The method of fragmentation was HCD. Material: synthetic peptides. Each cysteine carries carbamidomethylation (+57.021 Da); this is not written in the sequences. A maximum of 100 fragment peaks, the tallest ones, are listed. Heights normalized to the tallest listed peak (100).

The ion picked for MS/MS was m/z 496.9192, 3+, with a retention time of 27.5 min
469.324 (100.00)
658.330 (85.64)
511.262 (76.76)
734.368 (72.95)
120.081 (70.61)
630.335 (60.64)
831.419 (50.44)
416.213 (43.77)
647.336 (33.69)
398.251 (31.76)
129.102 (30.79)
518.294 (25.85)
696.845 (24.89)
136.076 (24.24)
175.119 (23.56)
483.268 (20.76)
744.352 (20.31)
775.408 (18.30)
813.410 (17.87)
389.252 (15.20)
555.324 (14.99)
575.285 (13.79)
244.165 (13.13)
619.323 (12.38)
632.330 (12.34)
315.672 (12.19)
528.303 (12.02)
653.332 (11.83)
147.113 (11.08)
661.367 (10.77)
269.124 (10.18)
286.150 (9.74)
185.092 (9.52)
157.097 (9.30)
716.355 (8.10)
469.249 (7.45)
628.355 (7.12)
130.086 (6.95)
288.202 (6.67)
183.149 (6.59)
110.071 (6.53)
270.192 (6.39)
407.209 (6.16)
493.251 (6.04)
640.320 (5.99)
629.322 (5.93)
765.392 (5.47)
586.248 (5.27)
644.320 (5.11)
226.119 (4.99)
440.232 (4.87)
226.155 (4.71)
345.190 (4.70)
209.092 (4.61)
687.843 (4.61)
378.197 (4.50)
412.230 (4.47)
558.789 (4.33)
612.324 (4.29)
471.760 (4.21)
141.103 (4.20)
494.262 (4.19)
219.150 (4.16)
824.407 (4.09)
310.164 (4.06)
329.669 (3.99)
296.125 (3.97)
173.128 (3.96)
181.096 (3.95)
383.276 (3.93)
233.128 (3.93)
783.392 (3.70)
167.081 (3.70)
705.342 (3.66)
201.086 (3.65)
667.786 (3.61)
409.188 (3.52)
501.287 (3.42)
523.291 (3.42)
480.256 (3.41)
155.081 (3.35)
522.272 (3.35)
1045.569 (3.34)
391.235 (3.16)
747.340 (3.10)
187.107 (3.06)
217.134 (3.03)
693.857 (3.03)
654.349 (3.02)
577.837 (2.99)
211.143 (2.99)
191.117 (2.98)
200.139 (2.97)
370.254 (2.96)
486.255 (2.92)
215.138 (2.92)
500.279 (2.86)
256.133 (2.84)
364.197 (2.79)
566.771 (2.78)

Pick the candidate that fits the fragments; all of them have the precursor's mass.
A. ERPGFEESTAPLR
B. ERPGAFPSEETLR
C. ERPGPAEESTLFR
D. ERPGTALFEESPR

Option B, ERPGAFPSEETLR. Looking at matched b and y ions, we get 4 for A, 14 for B, 3 for C and 3 for D.

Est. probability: 99%
Peak annotations:
* 175.119 = y(1)+
* 288.202 = y(2)+
* 389.252 = y(3)+
* 518.294 = y(4)+
* 647.336 = y(5)+
* 734.368 = y(6)+
* 831.419 = y(7)+
* 416.213 = y(7)++
* 286.150 = b(2)+
* 511.262 = b(5)+
* 256.133 = b(5)++
* 658.330 = b(6)+
* 329.669 = b(6)++
* 378.197 = b(7)++
* 270.192 = y(2)-H2O+
* 500.279 = y(4)-H2O+
* 629.322 = y(5)-H2O+
* 716.355 = y(6)-H2O+
* 813.410 = y(7)-H2O+
* 407.209 = y(7)-H2O++
* 269.124 = b(2)-NH3+
* 493.251 = b(5)-H2O+
* 640.320 = b(6)-H2O+
* 824.407 = b(8)-H2O+
* 483.268 = a(5)+
* 630.335 = a(6)+
* 155.081 = internal PG
* 157.097 = internal PS-CO
* 167.081 = internal PS-H2O
* 185.092 = internal PS
* 215.138 = internal TL
* 226.119 = internal PGA
* 120.081 = immonium F